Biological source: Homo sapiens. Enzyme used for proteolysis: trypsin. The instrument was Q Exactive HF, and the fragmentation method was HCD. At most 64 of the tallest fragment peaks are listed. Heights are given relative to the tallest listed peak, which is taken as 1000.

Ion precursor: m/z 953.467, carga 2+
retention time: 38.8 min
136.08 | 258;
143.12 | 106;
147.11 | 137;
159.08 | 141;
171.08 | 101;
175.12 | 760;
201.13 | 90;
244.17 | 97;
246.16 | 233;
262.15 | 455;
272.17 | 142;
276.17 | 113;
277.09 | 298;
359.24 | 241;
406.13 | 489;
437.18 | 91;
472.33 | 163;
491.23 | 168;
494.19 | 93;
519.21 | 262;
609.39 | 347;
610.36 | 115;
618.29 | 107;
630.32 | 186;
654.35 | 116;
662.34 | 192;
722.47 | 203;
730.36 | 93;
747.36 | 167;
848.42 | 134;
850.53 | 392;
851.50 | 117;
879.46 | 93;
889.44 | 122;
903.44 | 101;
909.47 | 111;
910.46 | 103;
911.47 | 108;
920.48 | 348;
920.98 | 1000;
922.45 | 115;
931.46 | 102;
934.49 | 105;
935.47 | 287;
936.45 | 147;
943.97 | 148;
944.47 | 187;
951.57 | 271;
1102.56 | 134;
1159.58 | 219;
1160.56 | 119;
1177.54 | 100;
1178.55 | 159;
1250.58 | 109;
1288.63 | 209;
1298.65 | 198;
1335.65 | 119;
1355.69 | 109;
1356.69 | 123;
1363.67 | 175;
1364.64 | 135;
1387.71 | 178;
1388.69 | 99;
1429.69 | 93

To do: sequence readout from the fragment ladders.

At charge 2+, a precursor m/z of 953.467 gives a neutral mass of 1904.919 Da.

Take water plus a proton (19.018) as the start and read the y series from the C-terminus:
y1 175.12: +156.10 = R
y2 246.16: +71.04 = A
y3 359.24: +113.08 = L/I
y4 472.33: +113.09 = L/I
y5 609.39: +137.06 = H
y6 722.47: +113.08 = L/I
y? 850.53: +128.06 = tentatively Q, or A + G, order unknown
y? 951.57: +101.04 = T
y? 1102.56: +150.99 = C(+47.98)
y? 1159.58: +57.02 = G
y? 1288.63: +129.05 = E
y? 1387.71: +99.08 = V
From the end of the y ladder to the whole peptide (MH+): 518.22 = an unread stretch

Stepping through the b ions from the N-terminus, beginning from a proton (1.007):
b2 277.09: +276.08 = tentatively E + M(+15.99), order unknown
b3 406.13: +129.04 = E
b4 519.21: +113.08 = L/I
b5 618.29: +99.08 = V

Result: {276.08}ELVEGC(+47.98)T{128.06}LHLLAR, incomplete where a mass is shown. L stands for leucine or isoleucine, which have the same mass.

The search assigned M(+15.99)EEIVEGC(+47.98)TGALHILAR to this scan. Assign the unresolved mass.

- M(+15.99)E: calculated 276.078, observed 276.08
- GA: calculated 128.059, observed 128.06
The whole peptide comes to 1904.897 Da, against 1904.919 measured.

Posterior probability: 0.90
Marked peaks:
175.12: y(1)
246.16: y(2)
359.24: y(3)
472.33: y(4)
609.39: y(5)
722.47: y(6)
850.53: y(8)
951.57: y(9)
1102.56: y(10)
1159.58: y(11)
1288.63: y(12)
1387.71: y(13)
277.09: b(2)
406.13: b(3)
519.21: b(4)
618.29: b(5)
944.47: p-H2O^2